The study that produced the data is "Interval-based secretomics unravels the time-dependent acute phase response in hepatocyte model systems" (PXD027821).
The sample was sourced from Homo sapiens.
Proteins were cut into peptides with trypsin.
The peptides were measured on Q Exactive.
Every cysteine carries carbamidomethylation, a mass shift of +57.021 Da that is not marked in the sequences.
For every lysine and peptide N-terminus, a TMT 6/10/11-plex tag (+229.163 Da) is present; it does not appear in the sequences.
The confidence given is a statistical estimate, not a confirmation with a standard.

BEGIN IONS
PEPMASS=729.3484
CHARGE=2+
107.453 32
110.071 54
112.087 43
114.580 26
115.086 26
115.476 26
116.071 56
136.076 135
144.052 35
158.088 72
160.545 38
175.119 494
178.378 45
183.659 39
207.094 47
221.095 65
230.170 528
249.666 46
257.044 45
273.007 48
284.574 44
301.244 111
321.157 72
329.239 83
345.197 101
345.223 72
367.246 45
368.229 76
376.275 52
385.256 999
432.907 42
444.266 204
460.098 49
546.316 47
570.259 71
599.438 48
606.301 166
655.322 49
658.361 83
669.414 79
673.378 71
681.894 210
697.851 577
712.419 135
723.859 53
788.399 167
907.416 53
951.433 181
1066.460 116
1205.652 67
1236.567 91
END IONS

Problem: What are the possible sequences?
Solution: VDTQDQGM(+15.99)YR
Posterior probability: 98%
Close rivals: none in contention

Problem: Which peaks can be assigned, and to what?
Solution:
230.170: whole tag
175.119: y1
444.266: b2
788.399: b5
606.301: y5-CH4SO
136.076: Y immonium
301.244: a1
329.239: b1
321.157: y2-NH3
673.378: b4
112.087: R-NH3 immonium

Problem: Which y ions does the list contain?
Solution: y1.

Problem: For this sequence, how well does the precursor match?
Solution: Compared with the calculated m/z (729.3482), the error amounts to +0.2 ppm.

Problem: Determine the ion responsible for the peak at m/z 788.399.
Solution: Peak at m/z 788.399, assigned b5: the first 5 residues (VDTQD), charge 1+.